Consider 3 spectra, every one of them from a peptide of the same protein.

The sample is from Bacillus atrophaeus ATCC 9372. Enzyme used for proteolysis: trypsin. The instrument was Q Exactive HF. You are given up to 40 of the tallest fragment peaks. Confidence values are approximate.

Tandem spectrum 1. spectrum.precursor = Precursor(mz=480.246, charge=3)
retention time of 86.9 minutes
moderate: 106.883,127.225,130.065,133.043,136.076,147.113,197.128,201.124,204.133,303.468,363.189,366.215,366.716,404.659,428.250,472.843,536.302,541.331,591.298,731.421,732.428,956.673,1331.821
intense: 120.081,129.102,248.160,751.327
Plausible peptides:
* DKIALFC(cam)DIDTK, 99%
Annotation:
ion	m/z
Imm-F	120.081
y1-H2O	129.102
Imm-C(cam)	133.043
y1	147.113
y2	248.160
y3	363.189
b4	428.250
b5	541.331
y5	591.298
y6	751.327

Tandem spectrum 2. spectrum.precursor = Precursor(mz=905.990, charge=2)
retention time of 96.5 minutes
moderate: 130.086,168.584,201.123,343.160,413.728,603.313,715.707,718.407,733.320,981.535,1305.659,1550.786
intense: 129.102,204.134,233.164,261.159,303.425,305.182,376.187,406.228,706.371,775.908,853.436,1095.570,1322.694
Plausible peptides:
* FIDINLNKFSNVTTGK, 99%
Annotation:
ion	m/z
y1-H2O	129.102
y1-NH3	130.086
int. VT	201.123
y2	204.134
a2	233.164
b2	261.159
y3	305.182
int. DIN	343.160
b3	376.187
y4	406.228
b5	603.313
y7	706.371
y13++	718.407
y14++	775.908
y8	853.436
y9	981.535
y10	1095.570
y12-NH3	1305.659
y12	1322.694

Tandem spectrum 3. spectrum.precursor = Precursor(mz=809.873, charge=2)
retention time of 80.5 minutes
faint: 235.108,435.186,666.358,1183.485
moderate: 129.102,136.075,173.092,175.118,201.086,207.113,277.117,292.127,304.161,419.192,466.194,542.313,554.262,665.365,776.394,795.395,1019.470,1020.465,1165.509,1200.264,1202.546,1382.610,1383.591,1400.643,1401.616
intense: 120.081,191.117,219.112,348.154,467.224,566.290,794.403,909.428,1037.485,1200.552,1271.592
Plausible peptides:
* AFEAYQDEVVYER, 99%
Annotation:
ion	m/z
Imm-F	120.081
Imm-Y	136.075
int. EA-CO	173.092
y1	175.118
a2	191.117
int. EA	201.086
int. AY-CO	207.113
b2	219.112
int. AY	235.108
int. FE	277.117
int. YQ	292.127
y2	304.161
b3	348.154
b4	419.192
y3	467.224
y4	566.290
y5	665.365
y6-H2O	776.394
y6	794.403
y7	909.428
y8-H2O	1019.470
y8-NH3	1020.465
y8	1037.485
y9	1200.552
y10	1271.592
y11-H2O	1382.610
y11-NH3	1383.591

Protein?
CTP synthase (pyrG, A0ABN3ZDM4).

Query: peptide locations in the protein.
FIDINLNKFSNVTTGK (78-93), DKIALFCDIDTK (223-234), AFEAYQDEVVYER (446-458).

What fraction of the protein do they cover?
41 of 535 residues, which is 8%.